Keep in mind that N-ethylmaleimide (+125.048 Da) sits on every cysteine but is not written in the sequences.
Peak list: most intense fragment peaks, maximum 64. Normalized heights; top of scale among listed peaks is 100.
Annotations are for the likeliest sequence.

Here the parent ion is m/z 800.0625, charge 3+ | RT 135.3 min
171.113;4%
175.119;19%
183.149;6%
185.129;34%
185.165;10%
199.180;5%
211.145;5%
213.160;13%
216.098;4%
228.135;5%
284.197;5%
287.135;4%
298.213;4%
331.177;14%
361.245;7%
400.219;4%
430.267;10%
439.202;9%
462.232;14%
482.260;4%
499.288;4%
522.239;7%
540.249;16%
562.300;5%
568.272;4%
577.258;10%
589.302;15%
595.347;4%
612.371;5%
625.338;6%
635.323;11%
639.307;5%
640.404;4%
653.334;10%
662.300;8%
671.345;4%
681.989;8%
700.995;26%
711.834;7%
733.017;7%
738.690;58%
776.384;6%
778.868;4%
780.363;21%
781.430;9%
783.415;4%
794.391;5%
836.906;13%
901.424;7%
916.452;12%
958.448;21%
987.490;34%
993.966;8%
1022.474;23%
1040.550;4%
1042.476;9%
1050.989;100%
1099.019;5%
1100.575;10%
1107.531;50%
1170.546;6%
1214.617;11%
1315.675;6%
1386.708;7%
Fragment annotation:
175.119,y1 +R
462.232,y4 +TAD
577.258,y5 +D
662.300,y11^2
711.834,y12^2 +V
780.363,y13^2 +H
836.906,y14^2 +I
901.424,y15^2 +E
958.448,y16^2 +N
993.966,y17^2 +A
1022.474,y18^2 +G
1050.989,y19^2 +G
700.995,y19^3
1107.531,y20^2 +L
738.690,y20^3
776.384,y21^3 +L
185.129,b2 +AL
298.213,b3 +L
1042.476,y19-17^2
1099.019,y20-17^2
794.391,parent-17^3
171.113,LG internal
228.135,LGG internal
284.197,LLG internal
Suggested sequence: ALLGGANEIHVFNRDVDDTADR 99%
Modifications: none
Formula: C101H160N32O36
Error: -0.7 ppm
Matched intensity: 59%
Bond coverage: 14 of 21
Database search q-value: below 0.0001
Species: Drosophila melanogaster

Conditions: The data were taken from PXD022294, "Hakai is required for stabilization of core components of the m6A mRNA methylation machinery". Organism of origin: Drosophila melanogaster. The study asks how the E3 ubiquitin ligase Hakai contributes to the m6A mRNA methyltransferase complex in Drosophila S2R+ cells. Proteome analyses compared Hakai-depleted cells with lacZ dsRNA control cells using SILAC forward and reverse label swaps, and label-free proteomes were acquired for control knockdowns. Recorded for this sample: strain: S2R+; material: cells; genotype: control knockdown (lacZ dsRNA). The digestion used trypsin. Fragment spectra were generated by HCD and measured on Q Exactive Plus.